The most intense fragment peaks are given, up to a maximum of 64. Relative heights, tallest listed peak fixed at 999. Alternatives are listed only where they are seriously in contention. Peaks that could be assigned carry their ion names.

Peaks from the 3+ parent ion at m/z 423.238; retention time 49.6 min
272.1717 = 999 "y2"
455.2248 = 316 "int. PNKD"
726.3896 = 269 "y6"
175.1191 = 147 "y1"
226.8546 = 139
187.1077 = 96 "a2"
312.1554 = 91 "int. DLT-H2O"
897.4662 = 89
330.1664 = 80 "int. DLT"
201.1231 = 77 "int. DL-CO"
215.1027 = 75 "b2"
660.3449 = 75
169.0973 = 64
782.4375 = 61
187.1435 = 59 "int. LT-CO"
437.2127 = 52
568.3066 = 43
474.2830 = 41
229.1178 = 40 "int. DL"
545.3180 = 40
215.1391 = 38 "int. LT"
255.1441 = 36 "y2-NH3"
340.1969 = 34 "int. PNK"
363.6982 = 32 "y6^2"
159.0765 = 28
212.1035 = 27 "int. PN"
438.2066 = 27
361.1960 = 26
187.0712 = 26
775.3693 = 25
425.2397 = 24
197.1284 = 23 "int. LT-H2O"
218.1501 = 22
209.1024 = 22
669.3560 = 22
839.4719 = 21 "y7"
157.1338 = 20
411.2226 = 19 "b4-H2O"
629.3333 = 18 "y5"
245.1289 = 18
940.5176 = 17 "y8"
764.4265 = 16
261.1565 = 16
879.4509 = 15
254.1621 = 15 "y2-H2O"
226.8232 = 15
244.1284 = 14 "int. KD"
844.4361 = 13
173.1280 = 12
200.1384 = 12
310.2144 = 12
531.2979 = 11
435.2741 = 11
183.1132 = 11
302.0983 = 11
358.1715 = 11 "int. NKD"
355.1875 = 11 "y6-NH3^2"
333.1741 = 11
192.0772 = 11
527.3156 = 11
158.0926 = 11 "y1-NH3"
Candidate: VDLTIPNKDPR
Conf.: 0.99
Elemental formula: C55H94N16O18; Calculated monoisotopic mass: 1266.6932 Da; Matched intensity: 71%; Bonds covered: 7 of 10; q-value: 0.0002; Stretches of unproven order: V1-D2, N7-D9
Likely interfering peptide: ADDALWR (2+), giving b2 187.0712, b3 302.0983, y2 361.1960, y3 474.2830, y4 545.3180, y5 660.3449, y6 775.3693

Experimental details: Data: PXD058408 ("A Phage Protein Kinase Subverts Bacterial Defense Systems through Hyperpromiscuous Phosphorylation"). Species: Escherichia coli. Protease used: trypsin. How were the ions fragmented? By HCD.